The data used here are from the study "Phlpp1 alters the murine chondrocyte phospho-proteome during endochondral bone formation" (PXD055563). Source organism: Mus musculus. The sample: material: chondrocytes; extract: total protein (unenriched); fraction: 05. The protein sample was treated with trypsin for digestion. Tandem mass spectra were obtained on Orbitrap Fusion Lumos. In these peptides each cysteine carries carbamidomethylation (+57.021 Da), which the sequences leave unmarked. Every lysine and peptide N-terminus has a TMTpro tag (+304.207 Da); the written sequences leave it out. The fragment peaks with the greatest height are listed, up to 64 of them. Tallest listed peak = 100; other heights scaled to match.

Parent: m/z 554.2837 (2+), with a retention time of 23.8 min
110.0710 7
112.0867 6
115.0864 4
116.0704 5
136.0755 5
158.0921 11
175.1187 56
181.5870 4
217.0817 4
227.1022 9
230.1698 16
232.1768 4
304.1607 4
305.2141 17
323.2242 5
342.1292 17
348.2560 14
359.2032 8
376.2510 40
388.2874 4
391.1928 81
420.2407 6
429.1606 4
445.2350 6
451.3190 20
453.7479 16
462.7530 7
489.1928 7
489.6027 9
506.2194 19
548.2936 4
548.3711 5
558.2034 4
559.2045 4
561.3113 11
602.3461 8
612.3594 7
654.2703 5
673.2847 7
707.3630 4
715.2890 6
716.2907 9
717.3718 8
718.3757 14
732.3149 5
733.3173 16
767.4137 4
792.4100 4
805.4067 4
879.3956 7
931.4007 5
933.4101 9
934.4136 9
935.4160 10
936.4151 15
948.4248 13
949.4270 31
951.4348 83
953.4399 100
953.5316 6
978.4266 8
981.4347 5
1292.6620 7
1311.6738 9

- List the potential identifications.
  APEDSER
Assignment confidence: 98%
Also possible: none

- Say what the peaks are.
  y1 (175.1187), y2 (304.1607), y3 (391.1928), y4 (506.2194), y6 (732.3149), b1 (376.2510), b3 (602.3461), b4 (717.3718), y1-NH3 (158.0921), y4-NH3 (489.1928), y6-NH3 (715.2890), a1 (348.2560), int(PED) (342.1292), int(PEDS) (429.1606), int(PEDSE) (558.2034), imm R-NH3 (112.0867), whole tag (305.2141)